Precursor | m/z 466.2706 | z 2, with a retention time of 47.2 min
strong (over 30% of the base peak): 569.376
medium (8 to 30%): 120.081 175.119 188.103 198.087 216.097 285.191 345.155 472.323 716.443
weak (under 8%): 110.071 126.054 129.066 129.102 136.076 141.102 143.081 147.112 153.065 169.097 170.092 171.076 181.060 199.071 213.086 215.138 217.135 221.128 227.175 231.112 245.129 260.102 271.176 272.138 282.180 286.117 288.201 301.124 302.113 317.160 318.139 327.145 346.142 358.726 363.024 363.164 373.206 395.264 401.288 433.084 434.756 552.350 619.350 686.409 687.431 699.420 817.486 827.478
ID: NTFPAILR
Conf.: near certain
PTMs: none | Chemical formula: C43H70N12O11 | Theoretical neutral mass: 930.5287 Da | Mass error: -2.2 ppm | Protein's organism: Homo sapiens | Order not fixed by the main ion series: none
Identified fragments: 569.376 is y5+ | 716.443 is y6+ | 120.081 is imm. F | 285.191 is y5++ | 216.097 is b2+ | 188.103 is a2+ | 472.323 is y4+ | 198.087 is b2-H2O+ | 175.119 is y1+ | 345.155 is b3-H2O+ | 282.180 is int(PAI) | 169.097 is int(PA) | 401.288 is y3+ | 552.350 is y5-NH3+ | 363.164 is b3+ | 288.201 is y2+ | 271.176 is y2-NH3+ | 358.726 is y6++ | 817.486 is y7+ | 141.102 is int(PA-CO) | 199.071 is b2-NH3+ | 346.142 is b3-NH3+ | 245.129 is int(FP) | 395.264 is int(PAIL) | 699.420 is y6-NH3+ | 227.175 is int(IL)

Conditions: In terms of species, the sample is from Homo sapiens. Fragmentation by HCD.